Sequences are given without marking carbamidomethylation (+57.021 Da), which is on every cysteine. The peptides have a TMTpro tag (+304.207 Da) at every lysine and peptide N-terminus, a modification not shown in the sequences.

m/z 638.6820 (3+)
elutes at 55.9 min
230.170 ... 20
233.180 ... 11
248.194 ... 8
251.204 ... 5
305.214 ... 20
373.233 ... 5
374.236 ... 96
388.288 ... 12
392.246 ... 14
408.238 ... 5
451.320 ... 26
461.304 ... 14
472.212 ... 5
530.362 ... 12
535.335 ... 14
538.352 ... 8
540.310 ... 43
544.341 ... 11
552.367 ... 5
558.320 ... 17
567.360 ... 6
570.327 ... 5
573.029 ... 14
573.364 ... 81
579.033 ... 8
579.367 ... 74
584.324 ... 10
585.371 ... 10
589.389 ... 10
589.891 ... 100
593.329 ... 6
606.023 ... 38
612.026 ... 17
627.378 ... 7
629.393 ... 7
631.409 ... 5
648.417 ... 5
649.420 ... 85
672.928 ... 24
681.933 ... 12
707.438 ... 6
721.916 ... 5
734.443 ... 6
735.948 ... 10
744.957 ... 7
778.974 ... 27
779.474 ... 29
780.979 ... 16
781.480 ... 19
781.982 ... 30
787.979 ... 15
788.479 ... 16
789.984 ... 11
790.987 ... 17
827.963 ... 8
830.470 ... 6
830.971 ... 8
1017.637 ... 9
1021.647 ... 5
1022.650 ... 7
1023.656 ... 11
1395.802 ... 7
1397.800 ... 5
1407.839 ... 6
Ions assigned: 451.32 is y1 +K | 552.37 is y2 +T | 649.42 is y3 +P | 589.89 is y5++ +PK | 721.92 is y7++ +PS(+79.97) | 472.21 is b1 +S(+79.97) | 535.34 is y2-NH3 | 631.41 is y3-H2O | 672.93 is y7-H3PO4++ | 584.32 is b5-H3PO4++ | 606.02 is prec-H3PO4+++ | 305.21 is whole tag
ID: S(+79.97)PS(+79.97)PKPTK (near certain, 99%)
PTMs: phosphorylation on S1 and phosphorylation on S3
Calculated mass: 1913.0246 Da
Share of listed intensity explained: 29%
Backbone bonds with an ion: 5 of 7
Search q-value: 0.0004
Protein match: RNA-binding protein with serine-rich domain 1 (Rnps1, Q99M28)
Protein positions: 155-162
Protein's organism: Mus musculus

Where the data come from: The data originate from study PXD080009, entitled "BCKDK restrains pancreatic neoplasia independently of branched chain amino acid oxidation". Derived from Mus musculus. Sample conditions: material: pancreas tissue; extract: phosphopeptide enrichment (Fe-NTA). Enzyme: trypsin. Mass spectrometer Orbitrap Fusion Lumos, fragmentation HCD.